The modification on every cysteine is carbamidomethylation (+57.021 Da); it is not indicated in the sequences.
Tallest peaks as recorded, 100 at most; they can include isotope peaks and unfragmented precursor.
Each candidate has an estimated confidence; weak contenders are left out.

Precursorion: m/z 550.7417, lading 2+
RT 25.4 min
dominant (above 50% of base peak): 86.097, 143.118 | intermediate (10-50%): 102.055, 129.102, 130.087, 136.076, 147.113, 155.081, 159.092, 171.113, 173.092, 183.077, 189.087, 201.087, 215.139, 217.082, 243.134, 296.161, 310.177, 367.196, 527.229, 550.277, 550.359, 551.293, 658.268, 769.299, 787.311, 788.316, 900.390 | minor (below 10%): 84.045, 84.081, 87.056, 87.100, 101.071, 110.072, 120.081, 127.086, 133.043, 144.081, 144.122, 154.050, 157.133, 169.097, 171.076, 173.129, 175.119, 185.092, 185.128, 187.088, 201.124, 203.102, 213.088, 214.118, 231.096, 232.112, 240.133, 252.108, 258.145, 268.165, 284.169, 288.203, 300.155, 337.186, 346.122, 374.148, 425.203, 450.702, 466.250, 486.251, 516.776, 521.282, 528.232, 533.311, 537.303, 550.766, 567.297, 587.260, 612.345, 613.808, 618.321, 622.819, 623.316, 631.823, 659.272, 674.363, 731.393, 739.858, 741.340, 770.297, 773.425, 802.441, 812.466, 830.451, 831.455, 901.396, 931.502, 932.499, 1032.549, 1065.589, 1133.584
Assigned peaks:
m/z 86.097: imm(L/I)
m/z 658.268: y5
m/z 787.311: y6
m/z 201.087: b2
m/z 173.092: a2
m/z 147.113: y1
m/z 527.229: y4
m/z 102.055: a1
m/z 129.102: y1-18
m/z 900.390: y7
m/z 136.076: imm(Y)
m/z 367.196: y3
m/z 310.177: y2
m/z 183.077: b2-18
m/z 769.299: y6-18
m/z 788.316: y6 13C
m/z 296.161: b3-18
m/z 130.087: y1-17
m/z 84.081: imm(K-17)
m/z 659.272: y5 13C
m/z 425.203: b4-18
m/z 133.043: imm(C(cam))
m/z 84.045: imm(E-18)
m/z 528.232: y4 13C
m/z 901.396: y7 13C
m/z 770.297: y6-18 13C
m/z 450.702: y7(2+)
m/z 87.100: imm(L/I) 13C
Peptide call: EALEMCGYK (confidence 99%)
Modified residues: only the fixed ones | Formula: C46H73N11O16S2 | Precursor error: +0.9 ppm | Matched intensity: 43% | Bond coverage: 7 of 8 | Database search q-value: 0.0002 | Source protein: Fimbrin (PSYICH_LOCUS4204, A0A9P0CKT6) | Measured neutral mass: 1099.469 Da | Residues whose order the peaks leave open: E1-A2

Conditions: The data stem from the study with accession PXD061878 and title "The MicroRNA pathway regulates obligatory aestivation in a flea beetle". Sample organism: Psylliodes chrysocephalus. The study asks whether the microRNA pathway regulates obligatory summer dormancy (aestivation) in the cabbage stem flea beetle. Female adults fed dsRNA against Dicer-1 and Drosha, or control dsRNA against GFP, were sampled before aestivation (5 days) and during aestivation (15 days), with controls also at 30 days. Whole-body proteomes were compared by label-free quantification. Experimental condition: material: whole body, adult females (pool of 4). Digestion protease: trypsin. Acquisition: HCD on Q Exactive.